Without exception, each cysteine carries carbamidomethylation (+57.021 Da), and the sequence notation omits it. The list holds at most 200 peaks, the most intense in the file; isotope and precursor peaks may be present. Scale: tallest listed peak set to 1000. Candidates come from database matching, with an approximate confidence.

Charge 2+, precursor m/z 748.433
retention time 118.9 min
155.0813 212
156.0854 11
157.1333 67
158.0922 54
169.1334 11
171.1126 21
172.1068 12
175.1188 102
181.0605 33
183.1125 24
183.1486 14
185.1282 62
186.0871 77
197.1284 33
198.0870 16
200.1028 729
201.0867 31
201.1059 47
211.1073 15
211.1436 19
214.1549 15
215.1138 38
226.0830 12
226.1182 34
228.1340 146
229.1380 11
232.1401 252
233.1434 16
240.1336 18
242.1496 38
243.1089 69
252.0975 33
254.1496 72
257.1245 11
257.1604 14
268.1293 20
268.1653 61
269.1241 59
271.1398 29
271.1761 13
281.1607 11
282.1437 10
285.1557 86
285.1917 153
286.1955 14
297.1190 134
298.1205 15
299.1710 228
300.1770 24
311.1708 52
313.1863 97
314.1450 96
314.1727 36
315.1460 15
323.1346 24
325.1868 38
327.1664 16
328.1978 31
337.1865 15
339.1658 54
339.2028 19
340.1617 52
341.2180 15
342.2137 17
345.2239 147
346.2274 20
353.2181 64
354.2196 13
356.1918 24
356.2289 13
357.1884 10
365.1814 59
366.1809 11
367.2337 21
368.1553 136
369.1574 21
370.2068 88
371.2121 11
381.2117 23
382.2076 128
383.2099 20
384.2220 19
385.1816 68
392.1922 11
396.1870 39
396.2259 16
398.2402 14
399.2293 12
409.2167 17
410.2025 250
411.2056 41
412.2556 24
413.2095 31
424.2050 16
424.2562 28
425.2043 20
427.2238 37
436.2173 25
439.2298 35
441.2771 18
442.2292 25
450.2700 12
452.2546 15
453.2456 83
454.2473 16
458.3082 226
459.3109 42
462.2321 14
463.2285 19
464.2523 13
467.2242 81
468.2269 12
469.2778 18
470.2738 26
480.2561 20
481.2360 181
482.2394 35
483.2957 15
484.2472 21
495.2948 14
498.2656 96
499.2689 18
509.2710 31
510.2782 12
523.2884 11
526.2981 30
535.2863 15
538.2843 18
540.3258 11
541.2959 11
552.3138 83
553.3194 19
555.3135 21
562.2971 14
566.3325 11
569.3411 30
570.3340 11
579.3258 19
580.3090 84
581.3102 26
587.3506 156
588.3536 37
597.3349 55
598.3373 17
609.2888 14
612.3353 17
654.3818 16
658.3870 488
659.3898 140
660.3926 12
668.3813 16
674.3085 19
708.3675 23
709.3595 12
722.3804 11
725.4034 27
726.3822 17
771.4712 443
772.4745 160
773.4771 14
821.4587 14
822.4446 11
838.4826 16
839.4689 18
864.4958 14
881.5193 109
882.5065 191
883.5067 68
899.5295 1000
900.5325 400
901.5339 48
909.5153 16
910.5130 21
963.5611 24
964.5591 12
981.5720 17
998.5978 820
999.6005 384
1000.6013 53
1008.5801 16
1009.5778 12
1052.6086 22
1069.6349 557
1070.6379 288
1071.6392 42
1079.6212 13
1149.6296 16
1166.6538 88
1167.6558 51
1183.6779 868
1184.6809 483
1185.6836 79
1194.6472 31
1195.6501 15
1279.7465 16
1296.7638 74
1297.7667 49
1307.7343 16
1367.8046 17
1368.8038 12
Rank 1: GAALNAVQIAELLGR
Confidence: 99%
PTMs: none; Molecular formula: C65H114N20O20; Monoisotopic mass: 1494.8518 Da; Intensity explained: 77%; Bonds covered: 13 of 14; Species: Ruegeria pomeroyi; Neutral mass: 1494.851 Da
Fragment assignments:
  899.53 y8
  1183.68 y11
  998.60 y9
  200.10 b3
  1069.63 y10
  658.39 y6
  1184.68 y11 isotope
  771.47 y7
  900.53 y8 isotope
  999.60 y9 isotope
  1070.64 y10 isotope
  232.14 y2
  410.20 b5-NH3
  299.17 internal-ALN
  458.31 y4
  882.51 y8-NH3
  481.24 b6-NH3
  772.47 y7 isotope
  587.35 y5
  285.19 a4
  345.22 y3
  228.13 internal-LN
  659.39 y6 isotope
  881.52 y8-H2O
  175.12 y1
  313.19 b4
  498.27 b6
  370.21 internal-AALN
  1166.65 y11-NH3
  285.16 internal-NAV
  580.31 b7-NH3
  1185.68 y11 2nd isotope
  186.09 internal-NA
  1296.76 y12
  883.51 y8-NH3 isotope
  157.13 internal-AL-CO
  185.13 internal-AL
  597.33 b7
  158.09 y1-NH3
  1000.60 y9 2nd isotope
  1167.66 y11-NH3 isotope
  1297.77 y12 isotope
  901.53 y8 2nd isotope
  201.11 b3 isotope
  459.31 y4 isotope
  1071.64 y10 2nd isotope
  411.21 b5-NH3 isotope
  215.11 y2-NH3
  242.15 internal-QI
  588.35 y5 isotope
  314.17 internal-IAE
  482.24 b6-NH3 isotope
  328.20 y3-NH3
  201.09 internal-AE
  569.34 y5-H2O
  470.27 a6
  581.31 b7-NH3 isotope
  442.23 internal-QIAE
  300.18 internal-ALN isotope
  412.26 internal-AVQI
  708.37 b8-NH3
  1052.61 y10-NH3
  171.11 internal-AV
  480.26 b6-H2O
  346.23 y3 isotope
  579.33 b7-H2O
  441.28 y4-NH3
  499.27 b6 isotope
  598.34 b7 isotope
  409.22 b5-H2O
  1367.80 y13
  981.57 y9-NH3
  838.48 b9
  233.14 y2 isotope
  909.52 b10
  1279.75 y12-NH3
  214.15 internal-QI-CO
  341.22 internal-VQI
  773.48 y7 2nd isotope
  286.20 a4 isotope
  398.24 internal-LNAV
  450.27 y8++
  660.39 y6 2nd isotope
  172.11 a3
  1368.80 y13 isotope
  371.21 internal-AALN isotope
  229.14 internal-LN isotope

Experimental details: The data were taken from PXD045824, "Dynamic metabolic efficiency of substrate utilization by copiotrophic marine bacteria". Species in the dataset: Alteromonas macleodii and Ruegeria pomeroyi DSS-3. Conditions of this sample: strain: DSS-3; material: cells; medium: glucose + acetate. Proteins were subjected to digestion with trypsin. Instrument = Orbitrap Fusion.